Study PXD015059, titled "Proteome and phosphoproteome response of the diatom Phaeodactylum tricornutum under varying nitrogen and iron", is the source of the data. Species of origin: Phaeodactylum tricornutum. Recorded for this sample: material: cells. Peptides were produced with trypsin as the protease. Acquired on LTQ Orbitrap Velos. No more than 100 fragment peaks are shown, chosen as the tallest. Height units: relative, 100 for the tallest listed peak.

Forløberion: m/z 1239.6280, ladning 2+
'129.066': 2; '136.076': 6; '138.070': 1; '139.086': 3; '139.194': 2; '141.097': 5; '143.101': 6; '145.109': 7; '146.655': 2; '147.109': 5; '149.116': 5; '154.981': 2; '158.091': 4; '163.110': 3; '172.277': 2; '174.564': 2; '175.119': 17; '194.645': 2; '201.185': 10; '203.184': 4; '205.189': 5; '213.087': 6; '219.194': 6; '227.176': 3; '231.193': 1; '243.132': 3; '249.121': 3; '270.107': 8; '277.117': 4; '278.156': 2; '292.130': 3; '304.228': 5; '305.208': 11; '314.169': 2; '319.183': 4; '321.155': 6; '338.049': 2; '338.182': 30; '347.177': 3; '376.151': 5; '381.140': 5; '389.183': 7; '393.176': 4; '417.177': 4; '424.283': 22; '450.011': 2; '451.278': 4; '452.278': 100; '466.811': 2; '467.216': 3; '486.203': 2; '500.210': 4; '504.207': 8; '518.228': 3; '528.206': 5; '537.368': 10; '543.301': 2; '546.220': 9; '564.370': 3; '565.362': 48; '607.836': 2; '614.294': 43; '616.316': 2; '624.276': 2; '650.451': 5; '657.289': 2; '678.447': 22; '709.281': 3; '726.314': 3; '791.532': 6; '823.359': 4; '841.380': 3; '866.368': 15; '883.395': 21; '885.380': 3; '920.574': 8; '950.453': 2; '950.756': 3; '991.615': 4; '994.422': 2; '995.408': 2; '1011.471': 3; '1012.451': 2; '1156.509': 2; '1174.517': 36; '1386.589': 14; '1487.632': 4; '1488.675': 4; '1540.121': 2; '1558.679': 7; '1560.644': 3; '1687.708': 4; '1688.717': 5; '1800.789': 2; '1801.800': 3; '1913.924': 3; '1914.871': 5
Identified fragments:
y1: 175.119
y2: 338.182
y3: 467.216
y4: 614.294
y7: 883.395
y8: 1011.471
y9: 1174.517
y11: 1386.589
y12: 1487.632
y13: 1558.679
y14: 1687.708
y15: 1800.789
y16: 1913.924
b1: 452.278
b2: 565.362
b3: 678.447
b4: 791.532
b5: 920.574
b6: 991.615
y1-NH3: 158.091
y2-NH3: 321.155
y7-NH3: 866.368
y8-NH3: 994.422
y9-H2O: 1156.509
a1: 424.283
a2: 537.368
a3: 650.451
int(PD): 213.087
int(II): 227.176
int(LE): 243.132
int(FE-CO): 249.121
int(PGD): 270.107
int(FE): 277.117
int(YQ): 292.130
int(LEA): 314.169
int(PDY): 376.151
int(YQP): 389.183
int(PGDF): 417.177
int(PDYQ): 504.207
int(PGDFE): 546.220
int(PGDFEY): 709.281
imm(Y): 136.076
y14 iso1: 1688.717
y15 iso1: 1801.800
Likeliest peptide: [iTRAQ8plex]-FIILEATPDYQPGDFEYR
Conf.: 99%
Competing matches: n/a
Modifications: an iTRAQ 8-plex tag on the N-terminus | Monoisotopic mass: 2477.2421 Da | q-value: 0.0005 | Measured neutral mass: 2477.241 Da